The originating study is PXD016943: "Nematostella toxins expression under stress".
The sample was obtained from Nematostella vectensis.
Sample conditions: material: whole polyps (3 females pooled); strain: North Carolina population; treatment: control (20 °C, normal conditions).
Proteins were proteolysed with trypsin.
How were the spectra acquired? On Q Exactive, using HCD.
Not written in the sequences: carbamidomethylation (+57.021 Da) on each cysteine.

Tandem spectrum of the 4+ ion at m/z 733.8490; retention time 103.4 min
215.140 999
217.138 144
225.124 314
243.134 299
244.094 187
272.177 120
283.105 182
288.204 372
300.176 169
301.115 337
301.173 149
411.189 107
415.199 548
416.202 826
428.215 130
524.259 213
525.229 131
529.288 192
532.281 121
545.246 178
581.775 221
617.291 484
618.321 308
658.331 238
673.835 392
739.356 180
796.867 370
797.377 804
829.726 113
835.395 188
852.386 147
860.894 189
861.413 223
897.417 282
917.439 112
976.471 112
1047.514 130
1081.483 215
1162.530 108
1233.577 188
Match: ELGENPSDKEIQDMIADADKDGSGEIR 0.99
Modified residues: none
Molecular formula: C119H194N34O50S
Mass error: +9.0 ppm
Bond coverage: 14 of 26
Protein's organism: Nematostella vectensis
Neutral mass: 2931.367 Da
Residues whose order the peaks leave open: E1-L2, G3-E4, P6-E10, D19-D21, G22-E25, I26-R27
Ions assigned:
mz,ion
215.140,a2
797.377,y22+++
617.291,y12++
673.835,y13++
288.204,y2
796.867,y15++
301.115,int(GEN)
225.124,b2-H2O
618.321,y6
243.134,b2
897.417,y25+++
581.775,y11++
1081.483,b10-H2O
524.259,y10++
860.894,y16++
835.395,y23+++
1233.577,y12
244.094,int(EN)
283.105,int(GEN-H2O)
739.356,y14++
852.386,y16-NH3++
525.229,b5-H2O
1047.514,y10
428.215,int(PSDK)
976.471,y9
917.439,y17++
1162.530,y11
411.189,b4-H2O